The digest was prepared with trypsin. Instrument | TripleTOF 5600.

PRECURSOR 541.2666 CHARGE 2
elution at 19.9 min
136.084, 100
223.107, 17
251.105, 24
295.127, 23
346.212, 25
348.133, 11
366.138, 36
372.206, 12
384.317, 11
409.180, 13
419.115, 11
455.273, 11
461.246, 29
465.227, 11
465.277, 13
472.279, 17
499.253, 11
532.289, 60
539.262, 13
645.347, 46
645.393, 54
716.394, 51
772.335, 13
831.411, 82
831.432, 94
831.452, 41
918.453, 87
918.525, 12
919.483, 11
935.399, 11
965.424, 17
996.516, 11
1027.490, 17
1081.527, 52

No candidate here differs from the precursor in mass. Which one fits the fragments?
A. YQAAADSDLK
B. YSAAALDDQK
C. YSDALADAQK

YSDALADAQK, candidate C. How many b and y ions match? 2 for A, 4 for B and 10 for C.

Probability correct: 99%
Fragment assignments: a(2) (223.107), b(2) (251.105), y(3) (346.212), b(3)-H2O (348.133), b(3) (366.138), y(4) (461.246), y(5) (532.289), y(6) (645.347), y(7) (716.394), y(8) (831.411), y(9) (918.453), b(9) (935.399), p (1081.527)